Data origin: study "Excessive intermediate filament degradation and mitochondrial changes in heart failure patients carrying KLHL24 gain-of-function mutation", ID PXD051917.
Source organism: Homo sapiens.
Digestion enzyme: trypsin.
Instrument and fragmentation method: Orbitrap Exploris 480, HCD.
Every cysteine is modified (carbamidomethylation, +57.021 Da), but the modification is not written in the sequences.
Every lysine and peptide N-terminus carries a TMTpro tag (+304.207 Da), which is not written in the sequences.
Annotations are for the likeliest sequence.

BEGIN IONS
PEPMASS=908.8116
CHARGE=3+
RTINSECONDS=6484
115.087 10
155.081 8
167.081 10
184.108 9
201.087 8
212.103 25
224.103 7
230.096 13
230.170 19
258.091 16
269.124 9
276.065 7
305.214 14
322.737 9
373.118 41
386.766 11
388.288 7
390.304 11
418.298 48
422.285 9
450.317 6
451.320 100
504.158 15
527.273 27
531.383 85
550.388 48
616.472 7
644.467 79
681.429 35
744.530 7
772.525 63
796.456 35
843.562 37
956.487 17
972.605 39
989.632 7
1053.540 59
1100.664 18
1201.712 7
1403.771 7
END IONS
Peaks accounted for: y1 +K (451.320), y2 +V (550.388), y3 +M (681.429), y4 +D (796.456), y5 +C (956.487), y6 +P (1053.540), y6^2 (527.273), b1 +L (418.298), b2 +L (531.383), b3 +I (644.467), b4 +Q (772.525), b5 +A (843.562), b6 +E (972.605), b7 +Q (1100.664), b8 +T (1201.712), b10 +SD (1403.771), a1 (390.304), a3 (616.472), a4 (744.530), int(GP) (155.081), int(PN-CO) (184.108), int(AE) (201.087), int(PN) (212.103), int(PC-CO) (230.096), int(PC) (258.091), int(GPN) (269.124), int(CD) (276.065), int(PCD) (373.118), int(PCDM) (504.158), intact tag (305.214)
Candidate peptides:
* LLIQAEQTSDGPNPCDMVK	0.99
Elemental formula: C104[13C]14H196N26[15N]4O38S2 | Mass error: +0.4 ppm | Share of listed intensity explained: 90% | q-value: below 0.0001 | Protein match: Voltage-dependent calcium channel subunit alpha-2/delta-1 (CACNA2D1, P54289) | Neutral mass: 2723.413 Da | Stretches of unproven order: S9-D10, G11-N13